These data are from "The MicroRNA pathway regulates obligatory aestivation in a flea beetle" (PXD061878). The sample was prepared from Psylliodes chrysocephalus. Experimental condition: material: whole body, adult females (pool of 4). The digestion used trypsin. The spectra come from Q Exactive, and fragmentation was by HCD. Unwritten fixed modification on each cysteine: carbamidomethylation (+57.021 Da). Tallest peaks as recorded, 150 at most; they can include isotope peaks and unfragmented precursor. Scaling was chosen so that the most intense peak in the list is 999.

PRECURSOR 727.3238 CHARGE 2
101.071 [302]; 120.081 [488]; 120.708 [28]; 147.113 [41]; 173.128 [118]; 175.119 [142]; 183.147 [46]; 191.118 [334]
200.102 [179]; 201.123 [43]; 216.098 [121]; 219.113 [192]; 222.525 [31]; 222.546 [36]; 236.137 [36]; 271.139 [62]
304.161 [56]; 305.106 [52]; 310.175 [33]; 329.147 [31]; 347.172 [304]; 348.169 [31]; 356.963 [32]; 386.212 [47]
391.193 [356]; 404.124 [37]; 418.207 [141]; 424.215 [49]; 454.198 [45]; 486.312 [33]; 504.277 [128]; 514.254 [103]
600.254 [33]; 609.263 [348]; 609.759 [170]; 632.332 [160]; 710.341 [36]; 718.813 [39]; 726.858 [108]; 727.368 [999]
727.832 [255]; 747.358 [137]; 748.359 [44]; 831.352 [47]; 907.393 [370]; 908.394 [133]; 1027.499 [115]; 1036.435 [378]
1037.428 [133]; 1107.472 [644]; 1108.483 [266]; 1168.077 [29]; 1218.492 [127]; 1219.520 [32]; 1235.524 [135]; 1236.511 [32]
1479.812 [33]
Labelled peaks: [(101.071, "Q immonium"), (120.081, "F immonium"), (173.128, "internal IS-CO"), (175.119, "y1"), (191.118, "a2"), (200.102, "internal AQ"), (201.123, "internal IS"), (219.113, "b2"), (271.139, "internal AQA"), (304.161, "y2"), (329.147, "internal QAE"), (347.172, "b3"), (391.193, "y3"), (404.124, "internal CDQ"), (418.207, "b4"), (454.198, "y7++"), (504.277, "y4"), (609.263, "y10-H2O++"), (632.332, "y5"), (718.813, "p-NH3++"), (747.358, "y6"), (748.359, "y6 isotope"), (907.393, "y7"), (908.394, "y7 isotope"), (1036.435, "y8"), (1107.472, "y9"), (1108.483, "y9 isotope"), (1218.492, "y10-NH3"), (1235.524, "y10")]
Call: FAQAECDQISER [confident]
Monoisotopic mass: 1452.6303 Da
Explained intensity: 68%
Backbone bonds with an ion: 10 of 11
Source protein: Ig-like domain-containing protein (PSYICH_LOCUS13317, A0A9P0D3B4)
Location: 980-991
Protein's organism: Psylliodes chrysocephalus